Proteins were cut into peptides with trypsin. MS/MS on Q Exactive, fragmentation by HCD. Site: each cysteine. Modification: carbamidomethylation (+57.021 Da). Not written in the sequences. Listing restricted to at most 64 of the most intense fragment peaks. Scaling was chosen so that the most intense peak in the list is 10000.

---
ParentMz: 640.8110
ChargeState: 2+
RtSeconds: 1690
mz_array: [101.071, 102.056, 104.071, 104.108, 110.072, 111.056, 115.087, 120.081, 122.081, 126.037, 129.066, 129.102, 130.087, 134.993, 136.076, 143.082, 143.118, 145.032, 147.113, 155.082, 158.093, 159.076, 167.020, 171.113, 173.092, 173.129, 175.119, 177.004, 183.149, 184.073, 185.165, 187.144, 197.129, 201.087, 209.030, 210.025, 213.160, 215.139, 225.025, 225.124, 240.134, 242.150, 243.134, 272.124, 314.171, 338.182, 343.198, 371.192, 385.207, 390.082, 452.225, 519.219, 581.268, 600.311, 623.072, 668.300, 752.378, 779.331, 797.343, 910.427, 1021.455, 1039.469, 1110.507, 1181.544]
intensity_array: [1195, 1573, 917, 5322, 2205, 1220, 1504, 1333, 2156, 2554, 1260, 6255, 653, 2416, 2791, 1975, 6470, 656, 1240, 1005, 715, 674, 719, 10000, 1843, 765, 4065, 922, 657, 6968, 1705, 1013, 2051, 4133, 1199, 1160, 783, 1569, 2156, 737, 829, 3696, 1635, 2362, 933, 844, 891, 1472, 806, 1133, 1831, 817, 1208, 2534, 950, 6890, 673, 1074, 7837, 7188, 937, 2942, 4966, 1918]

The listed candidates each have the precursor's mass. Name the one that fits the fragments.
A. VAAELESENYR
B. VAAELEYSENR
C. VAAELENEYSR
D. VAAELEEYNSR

Answer: A
Counting the matched b and y ions gives 13 for A, 10 for B, 10 for C and 10 for D.

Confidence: 99%
Fragment matches:
mz,ion
102.06,imm. E
115.09,AA-CO internal
136.08,imm. Y
143.08,AA internal
143.12,a2
158.09,y1-NH3
171.11,b2
173.09,AE-CO internal
175.12,y1
201.09,AE internal
215.14,EL-CO internal
225.12,EL-H2O internal
242.15,b3
243.13,EL internal
272.12,AAE internal
314.17,AEL internal
338.18,y2
343.20,a4
371.19,b4
385.21,AAEL internal
452.23,y3
581.27,y4
668.30,y5
779.33,y6-H2O
797.34,y6
910.43,y7
1021.46,y8-H2O
1039.47,y8
1110.51,y9
1181.54,y10